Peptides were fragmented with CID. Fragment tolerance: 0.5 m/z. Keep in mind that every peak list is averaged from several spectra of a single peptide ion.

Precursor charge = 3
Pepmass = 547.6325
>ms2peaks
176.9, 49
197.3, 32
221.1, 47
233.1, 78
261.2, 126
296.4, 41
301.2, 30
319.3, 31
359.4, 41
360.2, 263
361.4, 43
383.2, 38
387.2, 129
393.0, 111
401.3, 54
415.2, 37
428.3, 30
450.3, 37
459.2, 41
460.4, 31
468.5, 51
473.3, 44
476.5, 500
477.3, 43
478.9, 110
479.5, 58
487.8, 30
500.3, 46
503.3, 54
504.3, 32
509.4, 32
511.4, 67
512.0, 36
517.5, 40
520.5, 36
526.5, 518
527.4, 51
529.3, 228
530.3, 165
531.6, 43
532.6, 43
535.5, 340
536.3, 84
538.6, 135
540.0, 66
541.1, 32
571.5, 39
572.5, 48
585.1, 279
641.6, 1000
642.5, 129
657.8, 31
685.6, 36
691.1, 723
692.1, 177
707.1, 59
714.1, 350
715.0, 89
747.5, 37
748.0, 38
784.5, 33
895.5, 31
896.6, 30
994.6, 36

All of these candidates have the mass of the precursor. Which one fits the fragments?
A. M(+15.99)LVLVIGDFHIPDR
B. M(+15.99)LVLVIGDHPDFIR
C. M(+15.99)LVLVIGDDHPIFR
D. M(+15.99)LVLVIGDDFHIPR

A, i.e. M(+15.99)LVLVIGDFHIPDR.

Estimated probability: 99%
Fragment annotation:
233.1	a2
261.2	b2
360.2	b3
361.4	b3 isotope
387.2	y3
393.0	y6 2+
450.3	y7 2+
473.3	b4
478.9	y8 2+
500.3	y4
526.5	y9-H2O 2+
535.5	y9 2+
571.5	b10 2+
572.5	b5
585.1	y10 2+
641.6	y11 2+
685.6	b6
691.1	y12 2+
747.5	y13 2+
784.5	y6